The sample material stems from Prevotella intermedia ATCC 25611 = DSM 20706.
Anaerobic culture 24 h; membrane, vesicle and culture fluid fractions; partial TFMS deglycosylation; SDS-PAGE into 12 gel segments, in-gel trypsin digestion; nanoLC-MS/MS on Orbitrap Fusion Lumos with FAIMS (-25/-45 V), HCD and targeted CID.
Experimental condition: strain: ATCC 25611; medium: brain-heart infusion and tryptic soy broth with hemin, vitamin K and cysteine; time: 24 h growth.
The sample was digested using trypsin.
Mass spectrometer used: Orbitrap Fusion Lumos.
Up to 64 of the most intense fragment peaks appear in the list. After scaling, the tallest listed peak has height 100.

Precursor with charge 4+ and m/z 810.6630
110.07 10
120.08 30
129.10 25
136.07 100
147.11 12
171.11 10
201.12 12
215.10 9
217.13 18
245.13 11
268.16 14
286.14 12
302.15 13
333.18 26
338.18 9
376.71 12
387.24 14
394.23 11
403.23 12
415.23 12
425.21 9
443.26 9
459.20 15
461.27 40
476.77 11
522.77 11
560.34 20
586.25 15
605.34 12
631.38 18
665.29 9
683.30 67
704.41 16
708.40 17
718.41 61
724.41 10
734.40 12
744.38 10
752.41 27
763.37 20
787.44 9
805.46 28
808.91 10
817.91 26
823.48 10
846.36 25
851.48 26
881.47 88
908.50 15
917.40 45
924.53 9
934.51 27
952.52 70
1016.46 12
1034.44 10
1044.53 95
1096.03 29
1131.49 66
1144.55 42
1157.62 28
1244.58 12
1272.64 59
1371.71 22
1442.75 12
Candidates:
1) FPGIISHVTPPGGGTTDYAVDIYYSAVKGEK	0.99
Elemental formula: C149H223N35O46
Monoisotopic mass: 3238.6186 Da
Cleavages seen: 20 of 30
Order not fixed by the main ion series: F1-P2, I5-H7, P11-D17, G29-E30
Peak annotations: {"imm(H)": 110.07, "imm(F)": 120.08, "y_1-H2O": 129.10, "imm(Y)": 136.07, "y_1": 147.11, "int GI": 171.11, "int IS": 201.12, "int VD": 215.10, "a_2": 217.13, "b_2": 245.13, "int PGI": 268.16, "int AVD": 286.14, "b_3": 302.15, "y_3": 333.18, "int ISH": 338.18, "b_7++": 376.71, "a_4": 387.24, "b_4": 415.23, "int SHVT": 425.21, "y_4-H2O": 443.26, "y_4": 461.27, "b_9++": 476.77, "y_9++": 522.77, "y_5": 560.34, "int PGIISH": 605.34, "y_6": 631.38, "y_7": 718.41, "a_7": 724.41, "b_7-H2O": 734.40, "b_7": 752.41, "y_22+++": 763.37, "b_17-H2O++": 808.91, "b_17++": 817.91, "a_8": 823.48, "b_8": 851.48, "y_8": 881.47, "a_9": 924.53, "b_9-H2O": 934.51, "b_9": 952.52, "y_9": 1044.53, "y_21++": 1096.03, "y_22++": 1144.55, "y_10": 1157.62, "y_11": 1272.64, "y_12": 1371.71, "y_13": 1442.75}